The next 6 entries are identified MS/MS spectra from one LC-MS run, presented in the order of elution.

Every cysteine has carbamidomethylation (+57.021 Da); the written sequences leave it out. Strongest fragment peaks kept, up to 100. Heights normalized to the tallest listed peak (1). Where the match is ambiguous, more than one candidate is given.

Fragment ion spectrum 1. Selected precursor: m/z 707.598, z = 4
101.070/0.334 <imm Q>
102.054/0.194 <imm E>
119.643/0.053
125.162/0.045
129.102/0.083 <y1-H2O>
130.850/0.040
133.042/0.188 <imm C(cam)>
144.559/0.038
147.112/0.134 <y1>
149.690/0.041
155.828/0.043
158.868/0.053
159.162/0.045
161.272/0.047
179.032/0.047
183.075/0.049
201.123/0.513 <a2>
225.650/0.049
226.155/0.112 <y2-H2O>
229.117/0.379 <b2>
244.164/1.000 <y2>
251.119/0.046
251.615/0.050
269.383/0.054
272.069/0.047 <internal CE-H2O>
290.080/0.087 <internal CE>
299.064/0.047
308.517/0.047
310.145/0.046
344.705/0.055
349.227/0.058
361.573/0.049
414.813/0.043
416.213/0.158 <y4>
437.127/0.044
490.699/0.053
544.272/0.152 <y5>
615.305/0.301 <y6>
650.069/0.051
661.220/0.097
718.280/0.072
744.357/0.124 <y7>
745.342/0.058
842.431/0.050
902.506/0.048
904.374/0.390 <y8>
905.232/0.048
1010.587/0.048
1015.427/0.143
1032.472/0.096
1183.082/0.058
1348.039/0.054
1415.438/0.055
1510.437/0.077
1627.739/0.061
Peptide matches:
1. VEPERTTVYQGHTALLQCEAQGDPK - fairly high, 90%

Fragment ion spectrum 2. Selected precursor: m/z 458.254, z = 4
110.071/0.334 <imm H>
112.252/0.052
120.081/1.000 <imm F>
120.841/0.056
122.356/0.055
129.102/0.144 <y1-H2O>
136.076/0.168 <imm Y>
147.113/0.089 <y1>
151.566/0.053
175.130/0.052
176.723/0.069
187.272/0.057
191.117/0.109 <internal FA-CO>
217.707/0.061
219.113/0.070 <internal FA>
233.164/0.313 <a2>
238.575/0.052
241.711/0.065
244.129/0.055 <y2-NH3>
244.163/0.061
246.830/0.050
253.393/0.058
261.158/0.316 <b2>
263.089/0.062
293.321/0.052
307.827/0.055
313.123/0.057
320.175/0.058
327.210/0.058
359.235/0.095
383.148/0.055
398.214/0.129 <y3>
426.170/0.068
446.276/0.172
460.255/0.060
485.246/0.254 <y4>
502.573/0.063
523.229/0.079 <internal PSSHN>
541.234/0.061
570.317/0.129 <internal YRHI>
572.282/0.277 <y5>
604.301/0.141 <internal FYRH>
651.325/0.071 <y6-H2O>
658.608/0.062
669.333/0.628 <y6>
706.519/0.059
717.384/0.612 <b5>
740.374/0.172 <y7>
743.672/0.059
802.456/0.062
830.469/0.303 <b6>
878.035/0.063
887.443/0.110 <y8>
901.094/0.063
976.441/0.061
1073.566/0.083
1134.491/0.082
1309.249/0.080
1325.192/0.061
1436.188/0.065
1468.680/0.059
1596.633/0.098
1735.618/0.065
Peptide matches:
1. LFYRHIIFAPSSHNK - high, 99%

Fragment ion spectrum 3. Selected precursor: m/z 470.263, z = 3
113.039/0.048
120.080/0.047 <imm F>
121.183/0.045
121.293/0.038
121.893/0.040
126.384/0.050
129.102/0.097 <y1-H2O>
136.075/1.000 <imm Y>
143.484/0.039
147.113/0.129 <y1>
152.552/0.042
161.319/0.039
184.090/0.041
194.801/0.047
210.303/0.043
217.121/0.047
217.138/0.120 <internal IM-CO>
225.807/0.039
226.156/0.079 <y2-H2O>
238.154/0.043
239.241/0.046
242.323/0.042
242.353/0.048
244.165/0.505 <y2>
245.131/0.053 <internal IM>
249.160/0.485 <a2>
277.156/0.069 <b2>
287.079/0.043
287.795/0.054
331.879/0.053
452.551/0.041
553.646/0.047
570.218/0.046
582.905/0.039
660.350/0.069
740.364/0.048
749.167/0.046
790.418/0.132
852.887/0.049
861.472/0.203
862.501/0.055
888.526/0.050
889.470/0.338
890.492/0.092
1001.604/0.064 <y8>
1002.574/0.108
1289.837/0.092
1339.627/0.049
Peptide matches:
1. YIMIFRNQVPK - fairly high, 90%

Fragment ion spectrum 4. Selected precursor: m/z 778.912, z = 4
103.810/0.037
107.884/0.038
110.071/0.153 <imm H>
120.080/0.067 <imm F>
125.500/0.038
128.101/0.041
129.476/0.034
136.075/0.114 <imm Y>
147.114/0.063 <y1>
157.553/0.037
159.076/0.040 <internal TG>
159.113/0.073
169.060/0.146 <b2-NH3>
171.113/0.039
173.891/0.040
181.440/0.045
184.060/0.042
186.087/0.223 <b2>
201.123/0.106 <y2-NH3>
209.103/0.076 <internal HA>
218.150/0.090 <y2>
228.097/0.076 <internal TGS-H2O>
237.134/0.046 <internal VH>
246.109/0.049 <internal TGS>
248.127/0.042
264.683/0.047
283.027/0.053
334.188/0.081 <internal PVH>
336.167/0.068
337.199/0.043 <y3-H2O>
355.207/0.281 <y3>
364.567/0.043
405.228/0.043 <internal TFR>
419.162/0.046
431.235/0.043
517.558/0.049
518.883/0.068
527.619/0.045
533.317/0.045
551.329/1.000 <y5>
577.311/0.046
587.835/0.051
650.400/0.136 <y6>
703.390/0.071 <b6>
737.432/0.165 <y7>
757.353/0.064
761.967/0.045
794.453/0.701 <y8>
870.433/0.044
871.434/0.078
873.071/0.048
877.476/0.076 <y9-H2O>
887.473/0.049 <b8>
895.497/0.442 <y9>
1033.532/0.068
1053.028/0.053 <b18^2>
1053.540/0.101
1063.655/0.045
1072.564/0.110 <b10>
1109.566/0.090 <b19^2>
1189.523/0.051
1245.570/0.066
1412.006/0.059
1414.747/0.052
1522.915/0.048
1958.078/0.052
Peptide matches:
1. GQTFRLPSGQYLQREEVDLTGSVPVHAK - fairly high, 90%

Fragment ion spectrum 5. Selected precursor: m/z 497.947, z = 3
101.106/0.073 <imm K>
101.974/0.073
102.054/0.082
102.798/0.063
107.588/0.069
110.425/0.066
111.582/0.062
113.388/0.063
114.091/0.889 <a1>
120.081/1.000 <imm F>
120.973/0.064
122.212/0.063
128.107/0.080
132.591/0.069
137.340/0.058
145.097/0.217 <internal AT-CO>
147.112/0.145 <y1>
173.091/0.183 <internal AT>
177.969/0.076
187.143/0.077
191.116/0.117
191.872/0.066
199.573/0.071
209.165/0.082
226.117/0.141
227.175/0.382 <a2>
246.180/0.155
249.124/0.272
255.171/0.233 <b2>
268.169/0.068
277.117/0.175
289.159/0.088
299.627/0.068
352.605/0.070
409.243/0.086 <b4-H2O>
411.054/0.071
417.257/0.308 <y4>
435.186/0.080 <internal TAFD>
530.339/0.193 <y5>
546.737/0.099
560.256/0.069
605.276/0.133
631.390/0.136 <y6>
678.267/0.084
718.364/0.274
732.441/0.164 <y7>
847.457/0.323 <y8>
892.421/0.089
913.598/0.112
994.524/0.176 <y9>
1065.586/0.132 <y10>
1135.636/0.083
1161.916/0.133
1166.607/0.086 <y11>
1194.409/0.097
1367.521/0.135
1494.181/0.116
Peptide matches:
1. (+42.01)-VLATAFDTTLGGRK - high, 99%

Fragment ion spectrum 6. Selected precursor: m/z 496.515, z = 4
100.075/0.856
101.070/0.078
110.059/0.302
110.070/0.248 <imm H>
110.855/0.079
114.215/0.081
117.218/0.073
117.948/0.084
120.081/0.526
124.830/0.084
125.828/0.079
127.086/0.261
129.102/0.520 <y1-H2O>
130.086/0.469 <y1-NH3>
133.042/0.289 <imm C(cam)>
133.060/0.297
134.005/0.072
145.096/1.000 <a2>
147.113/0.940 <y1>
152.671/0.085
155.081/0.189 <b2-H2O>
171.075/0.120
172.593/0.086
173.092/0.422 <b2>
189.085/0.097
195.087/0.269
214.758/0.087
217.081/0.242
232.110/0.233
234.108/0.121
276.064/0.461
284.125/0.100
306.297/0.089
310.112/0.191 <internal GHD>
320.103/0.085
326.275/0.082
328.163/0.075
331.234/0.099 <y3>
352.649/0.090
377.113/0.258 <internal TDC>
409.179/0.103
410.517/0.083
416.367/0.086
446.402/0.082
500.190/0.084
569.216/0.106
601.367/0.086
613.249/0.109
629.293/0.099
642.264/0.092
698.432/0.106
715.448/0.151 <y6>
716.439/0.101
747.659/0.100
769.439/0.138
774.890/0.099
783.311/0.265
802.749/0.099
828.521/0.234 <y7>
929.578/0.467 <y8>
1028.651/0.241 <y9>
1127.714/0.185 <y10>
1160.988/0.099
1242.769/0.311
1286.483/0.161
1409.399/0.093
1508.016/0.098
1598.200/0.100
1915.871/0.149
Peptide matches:
1. ATDCVGHDVVTLLRDAIK - fairly high, 90%

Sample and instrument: Species: Homo sapiens. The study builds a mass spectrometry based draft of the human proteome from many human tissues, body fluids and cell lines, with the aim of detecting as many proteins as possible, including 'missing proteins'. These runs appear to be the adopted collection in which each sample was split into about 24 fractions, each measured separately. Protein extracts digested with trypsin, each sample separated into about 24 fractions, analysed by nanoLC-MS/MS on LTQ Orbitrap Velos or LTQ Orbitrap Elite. The digest was prepared with trypsin. Method used for fragmentation: HCD.